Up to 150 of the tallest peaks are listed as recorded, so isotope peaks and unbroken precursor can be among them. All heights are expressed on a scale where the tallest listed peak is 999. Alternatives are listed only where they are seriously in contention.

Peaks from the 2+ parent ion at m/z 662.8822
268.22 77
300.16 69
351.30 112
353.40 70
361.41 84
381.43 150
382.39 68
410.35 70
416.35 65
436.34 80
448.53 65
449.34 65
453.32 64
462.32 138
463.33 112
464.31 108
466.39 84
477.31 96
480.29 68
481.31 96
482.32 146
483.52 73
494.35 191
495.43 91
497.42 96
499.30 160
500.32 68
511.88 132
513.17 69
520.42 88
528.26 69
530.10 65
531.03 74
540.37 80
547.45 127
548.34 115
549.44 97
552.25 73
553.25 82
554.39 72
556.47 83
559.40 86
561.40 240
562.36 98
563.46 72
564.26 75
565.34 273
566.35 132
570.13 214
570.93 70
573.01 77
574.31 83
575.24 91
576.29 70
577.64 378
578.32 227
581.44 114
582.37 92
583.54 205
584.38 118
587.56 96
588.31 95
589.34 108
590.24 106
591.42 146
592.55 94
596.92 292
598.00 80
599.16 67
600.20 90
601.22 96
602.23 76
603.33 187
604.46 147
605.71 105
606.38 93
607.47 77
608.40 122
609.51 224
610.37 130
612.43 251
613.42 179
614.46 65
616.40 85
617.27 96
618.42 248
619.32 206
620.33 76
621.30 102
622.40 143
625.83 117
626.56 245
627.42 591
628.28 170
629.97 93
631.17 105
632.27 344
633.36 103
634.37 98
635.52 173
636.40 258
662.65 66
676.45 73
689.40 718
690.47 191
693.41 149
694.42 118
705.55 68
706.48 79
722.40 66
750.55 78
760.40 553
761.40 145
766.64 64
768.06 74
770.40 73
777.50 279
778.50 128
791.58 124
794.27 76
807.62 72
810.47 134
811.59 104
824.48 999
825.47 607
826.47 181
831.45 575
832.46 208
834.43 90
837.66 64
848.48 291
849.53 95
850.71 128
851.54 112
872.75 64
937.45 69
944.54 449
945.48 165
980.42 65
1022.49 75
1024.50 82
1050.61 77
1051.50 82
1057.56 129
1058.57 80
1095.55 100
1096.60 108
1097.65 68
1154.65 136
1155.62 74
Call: (cam)-LPIIAAGGITEGR, medium, 75%
Peak assignments:
mz,ion
268.22,b2
462.32,y4
466.39,a4
494.35,b4
547.45,b5-H2O
565.34,b5
566.35,b5+i
575.24,y5
577.64,y12^2
618.42,b6-H2O
632.27,y6
633.36,y6+i
636.40,b6
689.40,y7
690.47,y7+i
693.41,b7
750.55,b8
760.40,y8
761.40,y8+i
831.45,y9
832.46,y9+i
944.54,y10
945.48,y10+i
1057.56,y11
1058.57,y11+i
1154.65,y12
1155.62,y12+i

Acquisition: Derived from Pseudomonas putida KT2440. The proteins were cleaved with trypsin. Instrument = LTQ Orbitrap Velos; fragmentation = CID. Expect fragment mass errors of up to 0.5 m/z.